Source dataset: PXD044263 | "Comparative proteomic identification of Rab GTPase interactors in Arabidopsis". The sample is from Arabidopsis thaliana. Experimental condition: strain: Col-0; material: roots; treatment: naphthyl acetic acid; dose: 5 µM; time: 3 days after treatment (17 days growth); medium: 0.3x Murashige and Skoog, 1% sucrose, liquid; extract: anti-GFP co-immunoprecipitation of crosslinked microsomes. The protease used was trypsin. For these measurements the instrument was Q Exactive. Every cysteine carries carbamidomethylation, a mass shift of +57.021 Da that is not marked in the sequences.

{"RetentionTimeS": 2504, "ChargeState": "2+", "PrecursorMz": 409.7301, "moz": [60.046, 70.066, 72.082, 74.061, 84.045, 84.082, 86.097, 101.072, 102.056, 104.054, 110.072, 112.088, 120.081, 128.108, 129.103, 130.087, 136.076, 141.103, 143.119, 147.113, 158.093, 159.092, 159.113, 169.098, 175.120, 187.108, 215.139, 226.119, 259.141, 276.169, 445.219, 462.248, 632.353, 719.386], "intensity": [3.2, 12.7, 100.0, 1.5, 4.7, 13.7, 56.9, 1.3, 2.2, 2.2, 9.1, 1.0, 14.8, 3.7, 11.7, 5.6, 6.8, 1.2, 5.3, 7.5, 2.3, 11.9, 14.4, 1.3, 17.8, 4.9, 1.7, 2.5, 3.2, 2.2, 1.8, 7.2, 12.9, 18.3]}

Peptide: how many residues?
7 residues.

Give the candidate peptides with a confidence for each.
VSGLWTR (prob. 99%)

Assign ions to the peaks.
ion	m/z
Imm-S	60.046
Imm-V	72.082
Imm-T	74.061
Imm-L/I	86.097
Imm-R-NH3	112.088
y1-NH3	158.093
Imm-W	159.092
a2	159.113
b2-H2O	169.098
y1	175.120
b2	187.108
b3-H2O	226.119
y2-NH3	259.141
y2	276.169
y3-NH3	445.219
y3	462.248
y5	632.353
y6	719.386

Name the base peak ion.
At m/z 72.082 the ion is Imm-V, which denotes the immonium ion of valine.

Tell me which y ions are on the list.
y1, y2, y3, y5 and y6.

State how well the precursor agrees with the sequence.
The error is +1.2 ppm relative to the theoretical m/z of 409.7296.